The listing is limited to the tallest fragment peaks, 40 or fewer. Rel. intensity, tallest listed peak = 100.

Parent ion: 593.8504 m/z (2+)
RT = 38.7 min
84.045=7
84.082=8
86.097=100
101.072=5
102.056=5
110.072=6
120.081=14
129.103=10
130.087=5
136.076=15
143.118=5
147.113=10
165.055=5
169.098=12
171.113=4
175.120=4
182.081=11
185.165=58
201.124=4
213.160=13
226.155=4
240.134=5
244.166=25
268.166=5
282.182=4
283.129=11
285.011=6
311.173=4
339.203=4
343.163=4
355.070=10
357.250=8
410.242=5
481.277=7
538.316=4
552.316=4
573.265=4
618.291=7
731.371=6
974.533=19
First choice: VLGGDQFLLPK
Reliability: 90%
PTMs: none
Theoretical neutral mass: 1185.6758 Da
Backbone bonds with an ion: 4 of 10
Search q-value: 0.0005
Source protein: GSTO1 (GSTo2, I3QKS2)
Precursor neutral mass: 1185.686 Da
Annotated peaks: imm(Q-NH3) at 84.045; imm(K-NH3) at 84.082; imm(L/I) at 86.097; imm(Q) at 101.072; imm(F) at 120.081; y1-H2O+ at 129.103; y1-NH3+ at 130.087; internal LG-CO at 143.118; y1+ at 147.113; internal LG at 171.113; a2+ at 185.165; b2+ at 213.160; y2-H2O+ at 226.155; y2+ at 244.166; internal LGGD at 343.163; y3+ at 357.250; y9+ at 974.533

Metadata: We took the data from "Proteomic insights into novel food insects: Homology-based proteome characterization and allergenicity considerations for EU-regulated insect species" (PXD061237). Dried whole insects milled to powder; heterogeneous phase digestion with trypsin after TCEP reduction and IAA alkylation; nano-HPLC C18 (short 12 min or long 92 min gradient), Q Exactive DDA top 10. Sample details: material: dried whole insect powder. Protease for the digest: trypsin. Tandem mass spectra were obtained on Q Exactive HF.